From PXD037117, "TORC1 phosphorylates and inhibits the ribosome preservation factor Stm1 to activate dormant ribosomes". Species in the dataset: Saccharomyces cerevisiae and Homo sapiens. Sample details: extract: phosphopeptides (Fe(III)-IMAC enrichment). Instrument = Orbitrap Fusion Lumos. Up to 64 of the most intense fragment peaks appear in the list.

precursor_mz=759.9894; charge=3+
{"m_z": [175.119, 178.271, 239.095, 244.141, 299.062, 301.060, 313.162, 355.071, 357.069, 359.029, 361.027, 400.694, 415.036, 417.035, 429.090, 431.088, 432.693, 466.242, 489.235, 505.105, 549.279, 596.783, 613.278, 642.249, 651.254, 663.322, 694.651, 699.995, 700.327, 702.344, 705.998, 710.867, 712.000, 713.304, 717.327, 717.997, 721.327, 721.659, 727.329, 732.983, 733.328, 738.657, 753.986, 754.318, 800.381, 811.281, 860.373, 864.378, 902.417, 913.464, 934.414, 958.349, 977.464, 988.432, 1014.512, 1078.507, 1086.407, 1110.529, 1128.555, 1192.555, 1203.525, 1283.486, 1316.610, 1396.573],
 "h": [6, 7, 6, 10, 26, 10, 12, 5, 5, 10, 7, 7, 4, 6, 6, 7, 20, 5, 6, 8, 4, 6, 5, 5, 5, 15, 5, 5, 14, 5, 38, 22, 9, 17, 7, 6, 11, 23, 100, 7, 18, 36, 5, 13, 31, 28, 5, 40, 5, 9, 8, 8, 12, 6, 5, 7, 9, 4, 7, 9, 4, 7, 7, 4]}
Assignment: RSS(+79.97)GPMDFQNTIHNM(+15.99)QYR
Reliability: 0.85
Lower-ranked matches: RS(+79.97)SGPMDFQNTIHNM(+15.99)QYR, 0.15
PTMs: phosphorylation on S3 and oxidation on M15
Theoretical neutral mass: 2276.9456 Da
Intensity explained: 50%
Observed mass: 2276.946 Da
Order taken from the database: R1-S2, G4-D7, H13-N14, Q16-Y17
Annotation under the best match:
175.119: y1
244.141: b2
313.162: b3-H3PO4
400.694: y6-CH4SO++
432.693: y6++
466.242: y3
489.235: y7++
549.279: y4-CH4SO
596.783: y9++
613.278: y4
642.249: b11-H2O++
651.254: b11++
663.322: y5-CH4SO
713.304: b7-H3PO4
738.657: parent-CH4SO+++
753.986: parent-H2O+++
754.318: parent-NH3+++
800.381: y6-CH4SO
811.281: b7
860.373: b8-H3PO4
864.378: y6
902.417: y15-CH4SO++
913.464: y7-CH4SO
934.414: y15++
958.349: b8
977.464: y7
988.432: b9-H3PO4
1014.512: y8-CH4SO
1078.507: y8
1086.407: b9
1128.555: y9-CH4SO
1192.555: y9
1203.525: b11-H3PO4
1283.486: b11-H2O
1316.610: b12-H3PO4
1396.573: b12-H2O